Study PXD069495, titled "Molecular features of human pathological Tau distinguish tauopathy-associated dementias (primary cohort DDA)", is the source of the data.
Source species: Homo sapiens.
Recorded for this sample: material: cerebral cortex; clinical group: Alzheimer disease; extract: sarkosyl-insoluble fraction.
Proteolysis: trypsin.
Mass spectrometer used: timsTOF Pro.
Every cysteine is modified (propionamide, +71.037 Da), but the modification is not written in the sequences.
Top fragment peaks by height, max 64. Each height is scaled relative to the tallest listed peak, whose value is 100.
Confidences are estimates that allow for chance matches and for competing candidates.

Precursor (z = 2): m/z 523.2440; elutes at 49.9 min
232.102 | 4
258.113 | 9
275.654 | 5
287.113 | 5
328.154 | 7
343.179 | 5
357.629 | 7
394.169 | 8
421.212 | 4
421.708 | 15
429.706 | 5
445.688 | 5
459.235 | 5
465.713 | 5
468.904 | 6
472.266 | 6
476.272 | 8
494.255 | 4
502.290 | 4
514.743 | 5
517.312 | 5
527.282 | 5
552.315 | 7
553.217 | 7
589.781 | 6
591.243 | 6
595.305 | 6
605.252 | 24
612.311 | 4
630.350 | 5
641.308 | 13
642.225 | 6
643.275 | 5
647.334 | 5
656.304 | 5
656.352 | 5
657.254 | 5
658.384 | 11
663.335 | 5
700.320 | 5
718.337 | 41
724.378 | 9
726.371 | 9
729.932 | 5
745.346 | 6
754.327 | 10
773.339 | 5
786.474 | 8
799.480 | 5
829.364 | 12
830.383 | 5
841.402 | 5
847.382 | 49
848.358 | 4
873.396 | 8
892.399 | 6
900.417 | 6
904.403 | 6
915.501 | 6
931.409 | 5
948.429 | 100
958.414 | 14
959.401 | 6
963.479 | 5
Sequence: PTELREDEG - confident, 99%
Molecular formula: C42H68N12O19; Matched intensity: 45%; Backbone bonds with an ion: 6 of 8; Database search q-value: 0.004; Protein match: Talin-2 (TLN2, Q9Y4G6); Protein positions: 2534-2542; Taxon: Homo sapiens; Stretches of unproven order: R5-E6, E8-G9
Ion assignments:
328.154 b3
421.212 b7++
465.713 y8-H2O++
605.252 y5
700.320 y6-H2O
718.337 y6
726.371 b6
829.364 y7-H2O
841.402 b7
847.382 y7
931.409 y8-NH3
948.429 y8